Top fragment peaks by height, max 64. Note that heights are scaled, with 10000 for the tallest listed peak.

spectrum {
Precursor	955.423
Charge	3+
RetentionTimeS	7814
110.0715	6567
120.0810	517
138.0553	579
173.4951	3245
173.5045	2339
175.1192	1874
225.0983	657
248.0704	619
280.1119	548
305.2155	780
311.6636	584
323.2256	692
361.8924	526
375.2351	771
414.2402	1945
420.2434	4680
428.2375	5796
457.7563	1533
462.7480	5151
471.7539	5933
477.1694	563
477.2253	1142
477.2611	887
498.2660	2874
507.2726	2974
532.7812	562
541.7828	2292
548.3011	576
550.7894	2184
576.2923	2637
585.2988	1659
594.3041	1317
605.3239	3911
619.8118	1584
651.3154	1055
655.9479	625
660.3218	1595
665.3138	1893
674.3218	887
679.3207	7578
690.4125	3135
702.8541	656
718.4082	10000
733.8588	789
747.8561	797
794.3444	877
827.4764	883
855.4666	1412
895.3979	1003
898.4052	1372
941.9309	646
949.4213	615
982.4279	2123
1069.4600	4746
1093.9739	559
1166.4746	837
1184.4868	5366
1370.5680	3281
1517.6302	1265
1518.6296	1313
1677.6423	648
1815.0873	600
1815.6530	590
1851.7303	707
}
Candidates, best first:
* [TMTpro]-N[Deamidated]GAGLHSASSC[Carbamidomethyl]FWDSSTDGSC[Carbamidomethyl]TVR 99%
Chemical formula: C111[13C]7H179N33[15N]2O44S2
Calculated mass: 2863.2462 Da
Share of listed intensity explained: 80%
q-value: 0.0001
Residues the ladder does not order: G19-C21, T22-V23
Ion assignments:
110.0715	imm. H
120.0810	imm. F
175.1192	y1
225.0983	internal HS
248.0704	internal SC[Carbamidomethyl]
305.2155	whole tag
375.2351	y3
420.2434	b1
428.2375	b6++
462.7480	b7-H2O++
471.7539	b7++
477.2611	b2
498.2660	b8-H2O++
507.2726	b8++
541.7828	b9-H2O++
548.3011	b3
550.7894	b9++
585.2988	b10-H2O++
594.3041	b10++
605.3239	b4
665.3138	b11-H2O++
674.3218	b11++
679.3207	y6
690.4125	a5
718.4082	b5
747.8561	b12++
794.3444	y7
827.4764	a6
855.4666	b6
895.3979	y8
898.4052	b14++
941.9309	b15++
949.4213	precursor-H2O+++
982.4279	y9
1069.4600	y10
1166.4746	y11-H2O
1184.4868	y11
1370.5680	y12
1517.6302	y13
1518.6296	y13 isotope
1851.7303	y16

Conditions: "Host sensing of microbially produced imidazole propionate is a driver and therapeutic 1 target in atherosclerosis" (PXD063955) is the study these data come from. The biological material was derived from Mus musculus. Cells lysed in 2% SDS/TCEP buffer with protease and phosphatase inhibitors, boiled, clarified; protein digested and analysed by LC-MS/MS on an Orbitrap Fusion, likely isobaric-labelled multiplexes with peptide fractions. Digestion: trypsin. Instrument: Orbitrap Fusion, HCD.